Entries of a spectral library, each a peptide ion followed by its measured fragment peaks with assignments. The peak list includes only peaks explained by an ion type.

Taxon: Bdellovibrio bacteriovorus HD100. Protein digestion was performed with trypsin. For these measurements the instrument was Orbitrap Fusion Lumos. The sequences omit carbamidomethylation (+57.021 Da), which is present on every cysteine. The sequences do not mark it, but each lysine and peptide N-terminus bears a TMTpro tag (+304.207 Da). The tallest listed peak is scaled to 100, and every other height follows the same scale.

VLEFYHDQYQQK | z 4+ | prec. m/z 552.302
110.071 -- 36 [imm H], 136.075 -- 56 [imm Y], 253.092 -- 12 [internal-HD], 305.214 -- 27 [cleaved tag], 376.287 -- 11 [a1], 404.282 -- 42 [b1]
416.154 -- 6 [internal-YHD], 451.320 -- 100 [y1], 517.367 -- 29 [b2], 547.303 -- 16 [b6++], 562.352 -- 33 [y2-NH3], 579.377 -- 34 [y2]
604.817 -- 77 [b7++], 646.408 -- 30 [b3], 668.846 -- 70 [b8++], 750.377 -- 10 [b9++], 793.478 -- 29 [b4], 814.406 -- 8 [b10++]
928.548 -- 7 [a5], 956.540 -- 36 [b5]
How sure: 99%

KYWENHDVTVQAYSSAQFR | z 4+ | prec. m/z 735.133
110.071 -- 8 [imm H], 201.124 -- 1 [internal-VT], 228.134 -- 2 [internal-VQ], 253.092 -- 3 [internal-HD], 305.161 -- 2 [y2-NH3], 322.188 -- 2 [y2]
367.136 -- 2 [internal-NHD], 369.262 -- 3 [b1++], 489.605 -- 5 [b6+++], 489.940 -- 6 [b6+++ 13C], 527.947 -- 100 [b7+++], 560.970 -- 18 [b8+++]
627.677 -- 4 [b10+++], 665.375 -- 38 [b5++], 695.347 -- 22 [y6], 782.907 -- 3 [b7-NH3++], 791.417 -- 12 [b7++], 840.952 -- 4 [b8++]
858.408 -- 25 [y7], 882.469 -- 8 [b9-H2O++], 891.476 -- 2 [b9++], 891.981 -- 4 [b9++ 13C], 929.445 -- 25 [y8], 932.006 -- 2 [b10-H2O++]
1039.499 -- 3 [y9-H2O], 1040.477 -- 7 [y9-NH3], 1057.502 -- 26 [y9], 1156.574 -- 9 [y10], 1240.598 -- 3 [y11-NH3], 1257.620 -- 10 [y11]
1356.692 -- 4 [y12], 1471.721 -- 2 [y13]
How sure: 99%

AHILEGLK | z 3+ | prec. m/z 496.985
110.071 -- 12 [imm H], 215.138 -- 2 [internal-LE-CO], 243.134 -- 3 [internal-LE], 257.158 -- 52 [b2++], 300.155 -- 3 [internal-LEG], 305.214 -- 7 [cleaved tag]
313.700 -- 24 [b3++], 348.256 -- 4 [a1], 370.242 -- 5 [b4++], 376.251 -- 39 [b1], 434.764 -- 3 [b5++], 451.319 -- 42 [y1]
463.274 -- 4 [b6++], 485.315 -- 16 [a2], 513.310 -- 100 [b2], 564.403 -- 9 [y2], 598.404 -- 4 [a3], 603.416 -- 1 [y3-H2O]
621.425 -- 30 [y3], 626.394 -- 11 [b3], 732.455 -- 7 [y4-H2O], 739.478 -- 2 [b4], 750.468 -- 20 [y4], 863.550 -- 9 [y5]
976.634 -- 1 [y6]
How sure: 99%

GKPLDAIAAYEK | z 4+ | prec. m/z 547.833
136.075 -- 17 [imm Y], 265.117 -- 3 [internal-YE-CO], 281.680 -- 2 [y2-H2O++], 293.112 -- 2 [internal-YE], 305.214 -- 7 [cleaved tag], 326.170 -- 6 [internal-PLD]
397.772 -- 30 [b2++], 451.319 -- 38 [y1], 502.839 -- 7 [b4++], 560.354 -- 69 [b5++], 580.362 -- 26 [y2], 595.872 -- 100 [b6++]
652.414 -- 24 [b7++], 687.932 -- 18 [b8++], 723.452 -- 7 [b9++], 743.419 -- 24 [y3], 814.461 -- 6 [y4], 885.495 -- 3 [y5]
How sure: 99%